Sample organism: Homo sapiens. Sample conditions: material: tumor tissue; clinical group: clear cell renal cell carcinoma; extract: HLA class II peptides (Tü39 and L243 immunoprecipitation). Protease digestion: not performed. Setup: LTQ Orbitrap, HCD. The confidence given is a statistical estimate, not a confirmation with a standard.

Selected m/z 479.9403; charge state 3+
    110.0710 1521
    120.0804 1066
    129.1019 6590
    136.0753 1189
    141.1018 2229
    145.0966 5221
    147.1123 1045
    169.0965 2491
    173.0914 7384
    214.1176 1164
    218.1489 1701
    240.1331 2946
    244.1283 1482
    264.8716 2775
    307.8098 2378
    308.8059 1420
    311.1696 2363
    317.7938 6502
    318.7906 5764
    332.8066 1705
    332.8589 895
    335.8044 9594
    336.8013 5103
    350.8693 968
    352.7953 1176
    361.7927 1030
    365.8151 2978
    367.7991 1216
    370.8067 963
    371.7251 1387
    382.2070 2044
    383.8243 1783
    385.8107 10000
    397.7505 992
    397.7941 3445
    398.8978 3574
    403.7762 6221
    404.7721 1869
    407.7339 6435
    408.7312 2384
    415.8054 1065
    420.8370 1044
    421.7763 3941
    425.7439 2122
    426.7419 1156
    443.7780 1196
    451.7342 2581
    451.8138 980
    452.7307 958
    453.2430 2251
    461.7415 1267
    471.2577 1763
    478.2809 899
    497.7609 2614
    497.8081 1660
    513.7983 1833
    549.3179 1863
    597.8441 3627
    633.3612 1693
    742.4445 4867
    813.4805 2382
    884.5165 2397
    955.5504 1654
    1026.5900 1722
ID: TAAPAAAAAPAKVEAK
Match confidence: confident
Other possibilities: nothing close
Theoretical neutral mass: 1436.7987 Da | Explained intensity: 36% | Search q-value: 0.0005 | Measured neutral mass: 1436.799 Da | Order taken from the database: T1-A2, P10-E14
Ion assignments: y1 +K at 147.1123; y2 +A at 218.1489; y7 at 742.4445; y7++ at 371.7251; y8 +A at 813.4805; y9 +A at 884.5165; y10 +A at 955.5504; y10++ at 478.2809; y11 +A at 1026.5900; y11++ at 513.7983; y12++ +A at 549.3179; y13++ +P at 597.8441; y13+++ at 398.8978; y14++ +A at 633.3612; b2 +TA at 173.0914; b3 +A at 244.1283; y1-H2O at 129.1019; a2 at 145.0966; internal-AAA at 214.1176; internal-AAP at 240.1331; internal-AAPA at 311.1696; internal-PAAAA at 382.2070; internal-PAAAAA at 453.2430